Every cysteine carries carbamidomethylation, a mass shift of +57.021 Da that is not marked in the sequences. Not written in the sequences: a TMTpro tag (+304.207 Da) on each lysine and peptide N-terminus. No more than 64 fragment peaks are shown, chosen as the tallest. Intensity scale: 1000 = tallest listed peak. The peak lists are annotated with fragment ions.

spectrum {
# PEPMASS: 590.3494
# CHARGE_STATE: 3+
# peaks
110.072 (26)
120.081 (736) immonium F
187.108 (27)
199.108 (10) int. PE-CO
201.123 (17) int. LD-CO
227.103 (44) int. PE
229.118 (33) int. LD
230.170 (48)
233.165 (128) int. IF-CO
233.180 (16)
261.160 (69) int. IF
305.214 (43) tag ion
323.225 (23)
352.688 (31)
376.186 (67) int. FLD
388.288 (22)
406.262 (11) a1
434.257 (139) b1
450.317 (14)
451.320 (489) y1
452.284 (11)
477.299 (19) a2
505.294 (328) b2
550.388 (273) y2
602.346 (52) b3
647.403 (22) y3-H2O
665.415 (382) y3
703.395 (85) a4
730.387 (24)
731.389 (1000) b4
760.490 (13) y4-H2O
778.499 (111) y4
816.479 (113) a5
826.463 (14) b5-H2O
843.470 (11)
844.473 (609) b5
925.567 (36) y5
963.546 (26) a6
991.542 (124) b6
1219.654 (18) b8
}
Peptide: EAPEIFLDVK
Est. probability: 99%
Calculated mass: 1768.0268 Da
Intensity explained: 95%
Bond coverage: 9 of 9
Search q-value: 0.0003
From protein: Titin (TTN, A0A9F5I8Y1)
Protein positions: 12978-12987
Neutral mass: 1768.026 Da
Residues whose order the peaks leave open: none

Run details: Derived from Python bivittatus. Experimental condition: material: heart ventricle tissue; mixed: pooled feeding timepoints (TMT multiplex). Digestion of the proteins employed trypsin. Acquisition was done on Q Exactive HF-X. Processing: isotope clusters collapsed and converted to charge 1; other peaks left as measured.